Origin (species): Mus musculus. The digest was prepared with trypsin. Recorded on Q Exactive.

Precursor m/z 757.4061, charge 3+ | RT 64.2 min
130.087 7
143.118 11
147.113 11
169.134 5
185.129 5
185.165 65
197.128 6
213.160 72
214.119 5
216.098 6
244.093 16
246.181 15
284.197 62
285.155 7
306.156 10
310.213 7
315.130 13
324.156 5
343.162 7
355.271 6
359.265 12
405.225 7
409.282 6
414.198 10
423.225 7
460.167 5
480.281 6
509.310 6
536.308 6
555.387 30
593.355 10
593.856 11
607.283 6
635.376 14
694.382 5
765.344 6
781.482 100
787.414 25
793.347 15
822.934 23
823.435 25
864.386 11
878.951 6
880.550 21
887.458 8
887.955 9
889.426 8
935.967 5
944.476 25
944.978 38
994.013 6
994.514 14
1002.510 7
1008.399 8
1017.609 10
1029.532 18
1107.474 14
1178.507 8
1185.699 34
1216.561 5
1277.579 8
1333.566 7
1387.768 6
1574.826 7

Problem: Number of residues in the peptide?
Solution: 22 amino acid residues.

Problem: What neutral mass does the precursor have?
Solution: Neutral mass: 2269.196 Da; formula: (m/z − 1.00728) × 3.

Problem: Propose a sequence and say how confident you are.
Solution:
- VLAVNEAGESDPAHVPEPVLVK	99%

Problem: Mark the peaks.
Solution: {"y1-17": 130.09, "y1": 147.11, "VP-28 internal": 169.13, "LA internal": 185.13, "a2": 185.17, "VP internal": 197.13, "b2": 213.16, "VN internal": 214.12, "NE-28 internal": 216.10, "NE internal": 244.09, "y2": 246.18, "b3": 284.20, "AVN internal": 285.16, "PAH internal": 306.16, "PVL internal": 310.21, "NEA internal": 315.13, "PEP internal": 324.16, "VNE internal": 343.16, "y3": 359.27, "PAHV internal": 405.23, "PVLV internal": 409.28, "AVNE internal": 414.20, "VPEP internal": 423.23, "b5-17": 480.28, "y9^2+": 509.31, "PEPVL internal": 536.31, "y5": 555.39, "y11^2+": 593.36, "y11^2+ 13C": 593.86, "PEPVLV internal": 635.38, "y13^2+": 694.38, "y7": 781.48, "y15^2+": 787.41, "y16^2+": 822.93, "y16^2+ 13C": 823.44, "y8": 880.55, "y17^2+": 887.46, "y17^2+ 13C": 887.96, "y18-17^2+": 935.97, "y18^2+": 944.48, "y18^2+ 13C": 944.98, "y19^2+": 994.01, "y9": 1017.61, "y20^2+": 1029.53, "y11": 1185.70, "y13": 1387.77}

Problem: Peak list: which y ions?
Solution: y1, y2, y3, y5, y7, y8, y9, y11, y13, y15, y16, y17, y18, y19 and y20.

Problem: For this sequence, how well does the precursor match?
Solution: The calculated m/z equals 757.4057; accordingly, the error equals +0.5 ppm.